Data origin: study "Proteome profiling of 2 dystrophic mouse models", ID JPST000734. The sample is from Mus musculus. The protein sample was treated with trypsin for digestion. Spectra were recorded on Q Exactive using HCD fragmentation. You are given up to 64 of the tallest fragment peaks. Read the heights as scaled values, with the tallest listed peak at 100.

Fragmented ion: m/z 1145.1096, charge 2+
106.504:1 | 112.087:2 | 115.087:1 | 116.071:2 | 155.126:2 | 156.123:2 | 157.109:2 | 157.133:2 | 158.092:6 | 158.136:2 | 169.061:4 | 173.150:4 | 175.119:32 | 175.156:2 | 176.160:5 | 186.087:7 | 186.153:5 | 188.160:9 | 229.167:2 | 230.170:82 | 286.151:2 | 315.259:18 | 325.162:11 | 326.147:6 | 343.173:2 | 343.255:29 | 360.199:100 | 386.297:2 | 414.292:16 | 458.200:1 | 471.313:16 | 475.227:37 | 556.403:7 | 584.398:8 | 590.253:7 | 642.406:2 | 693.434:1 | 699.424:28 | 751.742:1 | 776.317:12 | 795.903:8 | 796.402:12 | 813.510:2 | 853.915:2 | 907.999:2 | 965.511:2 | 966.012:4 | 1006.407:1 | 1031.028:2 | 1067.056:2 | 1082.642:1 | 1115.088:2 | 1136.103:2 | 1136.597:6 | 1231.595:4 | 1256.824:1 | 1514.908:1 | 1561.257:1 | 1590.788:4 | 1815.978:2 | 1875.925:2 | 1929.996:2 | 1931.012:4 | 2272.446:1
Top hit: [+229.1629]-LAGLDINK[+229.1629]TEGEDDGQR
Assignment confidence: 99%
Modified residues: a TMT 6/10/11-plex tag on the N-terminus and a TMT 6/10/11-plex tag on K8; Formula: C90[13C]8H163N25[15N]2O35; Theoretical neutral mass: 2288.2014 Da; Mass error: +1.4 ppm; Protein match: cAMP-dependent protein kinase inhibitor alpha (Pkia, P63248); Protein positions: 42-58; Organism: Mus musculus; Neutral mass: 2288.205 Da
Fragment annotation: 112.087 = immonium R-NH3; 157.109 = y1-H2O; 158.092 = y1-NH3; 175.119 = y1; 186.087 = int. GQ; 230.170 = cleaved tag; 286.151 = y2-NH3; 315.259 = a1; 343.173 = y3-NH3; 343.255 = b1; 360.199 = y3; 386.297 = a2; 414.292 = b2; 458.200 = y4-NH3; 471.313 = b3; 475.227 = y4; 556.403 = a4; 584.398 = b4; 590.253 = y5; 642.406 = b8²⁺; 699.424 = b5; 776.317 = y7; 795.903 = y12²⁺; 796.402 = y12²⁺ isotope; 907.999 = b13²⁺; 965.511 = b14²⁺; 1006.407 = y9; 1136.103 = prec-H2O²⁺; 1136.597 = prec-NH3²⁺; 1590.788 = y12; 1875.925 = y15